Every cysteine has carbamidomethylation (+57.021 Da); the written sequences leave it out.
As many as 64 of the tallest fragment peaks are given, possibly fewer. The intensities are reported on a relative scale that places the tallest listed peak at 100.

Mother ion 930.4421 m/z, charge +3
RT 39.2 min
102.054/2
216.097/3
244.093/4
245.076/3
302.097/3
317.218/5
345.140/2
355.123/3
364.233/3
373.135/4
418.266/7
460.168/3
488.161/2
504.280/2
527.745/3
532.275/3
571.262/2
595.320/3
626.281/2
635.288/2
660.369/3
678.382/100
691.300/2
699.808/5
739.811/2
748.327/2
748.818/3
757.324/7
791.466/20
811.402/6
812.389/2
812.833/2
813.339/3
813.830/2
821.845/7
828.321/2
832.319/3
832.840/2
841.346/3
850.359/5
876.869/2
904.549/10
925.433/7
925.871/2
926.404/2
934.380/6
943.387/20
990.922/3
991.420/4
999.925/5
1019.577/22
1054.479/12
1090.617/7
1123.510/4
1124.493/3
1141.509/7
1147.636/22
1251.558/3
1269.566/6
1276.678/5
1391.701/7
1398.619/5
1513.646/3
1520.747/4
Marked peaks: 317.218 y3, 418.266 y4, 678.382 y6, 791.466 y7, 904.549 y8, 1019.577 y9, 1090.617 y10, 1147.636 y11, 1276.678 y12, 1391.701 y13, 1520.747 y14, 364.233 b3, 595.320 b6, 811.402 b8, 925.433 b9, 1054.479 b10, 527.745 b10++, 1141.509 b11, 571.262 b11++, 1269.566 b12, 635.288 b12++, 1398.619 b13, 699.808 b13++, 1513.646 b14, 757.324 b14++, 821.845 b15++, 850.359 b16++, 943.387 b18++, 999.925 b19++, 660.369 y6-H2O, 1123.510 b11-H2O, 1124.493 b11-NH3, 1251.558 b12-H2O, 626.281 b12-H2O++, 691.300 b13-NH3++, 748.818 b14-NH3++, 812.833 b15-H2O++, 813.339 b15-NH3++, 841.346 b16-H2O++, 876.869 b17-H2O++, 934.380 b18-H2O++, 990.922 b19-H2O++, 991.420 b19-NH3++, 216.097 internal SQ, 244.093 internal EN, 245.076 internal ED, 302.097 internal DEG, 345.140 internal ESQ, 355.123 internal ENE-H2O, 373.135 internal ENE, 460.168 internal SENE, 532.275 internal PYTGL, 102.054 imm E
Sequences that fit:
1. LIHSGSSENESQEDEGADLIPYTGLK | 99%
Modified residues: none | Theoretical neutral mass: 2788.3039 Da | Mass error: +0.2 ppm | Intensity explained: 94% | Backbone bonds with an ion: 17 of 25 | Neutral mass: 2788.304 Da | Residues the ladder does not order: L1-H3, S4-S6, S7-E8, P21-Y22, G24-K26

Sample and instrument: The fragments were produced by HCD. The sample consists of synthetic peptides.